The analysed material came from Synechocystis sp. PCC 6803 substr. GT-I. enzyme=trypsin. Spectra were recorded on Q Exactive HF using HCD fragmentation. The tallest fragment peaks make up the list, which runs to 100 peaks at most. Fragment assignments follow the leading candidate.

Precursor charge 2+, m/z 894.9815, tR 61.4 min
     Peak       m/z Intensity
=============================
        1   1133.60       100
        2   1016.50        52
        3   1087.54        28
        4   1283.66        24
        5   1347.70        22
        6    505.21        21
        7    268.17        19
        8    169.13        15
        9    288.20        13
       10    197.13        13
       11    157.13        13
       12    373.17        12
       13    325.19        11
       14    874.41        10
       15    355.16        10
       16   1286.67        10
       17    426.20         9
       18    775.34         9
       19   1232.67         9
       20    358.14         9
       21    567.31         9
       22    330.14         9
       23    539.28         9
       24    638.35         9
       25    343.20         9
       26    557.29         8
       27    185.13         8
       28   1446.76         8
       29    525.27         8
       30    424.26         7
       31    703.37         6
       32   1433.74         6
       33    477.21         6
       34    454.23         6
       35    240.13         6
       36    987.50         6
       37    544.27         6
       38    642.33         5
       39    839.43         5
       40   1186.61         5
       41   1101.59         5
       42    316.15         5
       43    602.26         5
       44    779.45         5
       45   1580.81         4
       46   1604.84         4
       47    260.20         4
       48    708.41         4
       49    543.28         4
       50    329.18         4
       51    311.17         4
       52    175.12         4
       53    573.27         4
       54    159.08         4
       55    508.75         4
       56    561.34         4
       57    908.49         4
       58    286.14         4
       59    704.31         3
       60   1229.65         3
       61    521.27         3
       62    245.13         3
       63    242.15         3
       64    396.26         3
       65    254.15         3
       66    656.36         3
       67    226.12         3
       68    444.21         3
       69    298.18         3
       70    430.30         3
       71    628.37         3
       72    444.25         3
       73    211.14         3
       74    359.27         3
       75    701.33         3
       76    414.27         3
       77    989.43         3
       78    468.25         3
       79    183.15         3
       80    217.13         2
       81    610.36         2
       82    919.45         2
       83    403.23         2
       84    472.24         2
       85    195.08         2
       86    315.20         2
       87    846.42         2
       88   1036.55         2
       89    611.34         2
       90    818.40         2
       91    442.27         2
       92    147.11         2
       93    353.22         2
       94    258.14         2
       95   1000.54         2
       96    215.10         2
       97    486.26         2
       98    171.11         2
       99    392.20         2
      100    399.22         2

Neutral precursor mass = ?
Neutral mass: 1787.948 Da; formula: (m/z − 1.00728) × 2.

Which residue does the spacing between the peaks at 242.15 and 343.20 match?
The gap is 101.05, which matches threonine (T), residue mass 101.05.

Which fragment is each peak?
147.11 (y(1)), 260.20 (y(2)), 359.27 (y(3)), 430.30 (y(4)), 561.34 (y(5)), 708.41 (y(6)), 779.45 (y(7)), 908.49 (y(8)), 1036.55 (y(9)), 1133.60 (y(10)), 567.31 (y(10)^2), 1232.67 (y(11)), 1347.70 (y(12)), 1446.76 (y(13)), 1604.84 (y(15)), 185.13 (b(2)), 242.15 (b(3)), 343.20 (b(4)), 442.27 (b(5)), 557.29 (b(6)), 656.36 (b(7)), 325.19 (b(4)-18), 424.26 (b(5)-18), 539.28 (b(6)-18), 638.35 (b(7)-18), 157.13 (a(2)), 315.20 (a(4)), 414.27 (a(5)), 628.37 (a(7)), 240.13 (internal GTV-18), 258.14 (internal GTV), 316.15 (internal TVD), 355.16 (internal PQE), 373.17 (internal GTVD), 426.20 (internal PQEA), 454.23 (internal VPQE), 573.27 (internal PQEAF), 704.31 (internal PQEAFM)

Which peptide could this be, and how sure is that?
AIGTVDVPQEAFMAVLK - 99%
Probable co-eluting peptide: LPFFGGATANEVLAEVR, 2+, precursor 895.98. Ions: 175.12 (y(1)), 211.14 (b(2)), 403.23 (y(3)), 1000.54 (y(9)), 1101.59 (y(10)), 1229.65 (y(12)), 1286.67 (y(13)), 1433.74 (y(14)), 1580.81 (y(15))